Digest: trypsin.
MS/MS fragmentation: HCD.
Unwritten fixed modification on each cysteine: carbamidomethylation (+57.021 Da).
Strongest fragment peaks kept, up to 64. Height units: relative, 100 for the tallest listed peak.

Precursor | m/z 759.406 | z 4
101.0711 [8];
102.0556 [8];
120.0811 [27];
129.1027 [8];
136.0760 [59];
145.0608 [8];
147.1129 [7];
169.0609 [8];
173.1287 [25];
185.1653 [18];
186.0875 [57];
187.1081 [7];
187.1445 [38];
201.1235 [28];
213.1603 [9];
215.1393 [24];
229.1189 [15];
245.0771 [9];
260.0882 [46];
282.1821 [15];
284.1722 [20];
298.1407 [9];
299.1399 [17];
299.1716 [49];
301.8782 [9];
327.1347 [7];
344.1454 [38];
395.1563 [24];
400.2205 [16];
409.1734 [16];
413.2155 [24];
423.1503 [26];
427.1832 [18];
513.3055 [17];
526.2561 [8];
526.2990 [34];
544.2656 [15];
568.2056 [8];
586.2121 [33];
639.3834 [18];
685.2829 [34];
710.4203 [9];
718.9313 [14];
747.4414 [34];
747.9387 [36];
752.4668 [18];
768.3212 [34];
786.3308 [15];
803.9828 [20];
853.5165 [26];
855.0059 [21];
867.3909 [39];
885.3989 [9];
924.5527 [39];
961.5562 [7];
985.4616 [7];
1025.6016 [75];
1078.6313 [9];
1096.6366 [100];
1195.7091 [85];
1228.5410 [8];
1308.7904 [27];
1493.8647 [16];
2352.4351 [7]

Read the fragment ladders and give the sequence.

The precursor at m/z 759.406 with charge 4+ has a neutral mass of 3033.595 Da.

y ions, from the C-terminus, starting at water plus a proton (19.018):
y1 147.1129: +128.0951 = K
y2 284.1722: +137.0593 = H
y3 413.2155: +129.0433 = E
y4 526.2990: +113.0835 = L/I
y5 639.3834: +113.0844 = L/I
y6 752.4668: +113.0834 = L/I
y7 853.5165: +101.0497 = T
y8 924.5527: +71.0362 = A
y9 1025.6016: +101.0489 = T
y10 1096.6366: +71.0350 = A
y11 1195.7091: +99.0725 = V
y12 1308.7904: +113.0813 = L/I
y14 1493.8647: +185.0743 = a mass that would fit A + N, or G + Q
From the end of the y ladder to the whole peptide (MH+): 1540.74 = a gap of unknown composition

b fragments, read from the N-terminus, starting with one proton (1.007):
b2 145.0608: +144.0535 = a mass that would fit G + S
b3 260.0882: +115.0274 = D
b4 423.1503: +163.0621 = Y
b5 586.2121: +163.0618 = Y
b6 685.2829: +99.0708 = V
b7 786.3308: +101.0479 = T
b8 885.3989: +99.0681 = V
b 1228.5410: +343.1421 = a gap of unknown composition

From b 1228.5410, y 1493.8647 and the neutral mass: 313.20 = a gap of unknown composition

Putting the steps together: {144.0535}DYYVTV{343.1421}{313.20}{185.0743}LVATATLLLEHK. This is not a full sequence. Leu and Ile weigh the same, so both are written L.

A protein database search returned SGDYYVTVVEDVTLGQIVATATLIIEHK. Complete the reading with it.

Gap 144.0535 -> SG (144.053)
Gap 343.1421 -> VED (343.138)
Gap 313.20 -> VTL (313.200)
Gap 185.0743 -> GQ (185.080)
Whole peptide: calculated 3033.591 Da, measured 3033.595.

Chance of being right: 0.99
Peak annotations: imm Q (101.0711) | imm E (102.0556) | y1-H2O (129.1027) | imm Y (136.0760) | b2 (145.0608) | y1 (147.1129) | int. VT-CO (173.1287) | int. IV-CO (185.1653) | int. GQ (186.0875) | int. TL-CO (187.1445) | int. VT (201.1235) | int. IV (213.1603) | int. TL (215.1393) | int. VE (229.1189) | int. ED (245.0771) | b3 (260.0882) | y2 (284.1722) | int. YY-CO (299.1399) | int. LGQ (299.1716) | int. YY (327.1347) | int. VED (344.1454) | a4 (395.1563) | int. TLGQ (400.2205) | y3 (413.2155) | b4 (423.1503) | y9^2+ (513.3055) | y4 (526.2990) | b5-H2O (568.2056) | b5 (586.2121) | y5 (639.3834) | b6 (685.2829) | y13-NH3^2+ (710.4203) | y13^2+ (718.9313) | y14^2+ (747.4414) | y14^2+ iso1 (747.9387) | y6 (752.4668) | b7-H2O (768.3212) | b7 (786.3308) | y15^2+ (803.9828) | y7 (853.5165) | b8-H2O (867.3909) | b8 (885.3989) | y8 (924.5527) | y18^2+ (961.5562) | y9 (1025.6016) | y10-H2O (1078.6313) | y10 (1096.6366) | y11 (1195.7091) | b11 (1228.5410) | y12 (1308.7904) | y14 (1493.8647)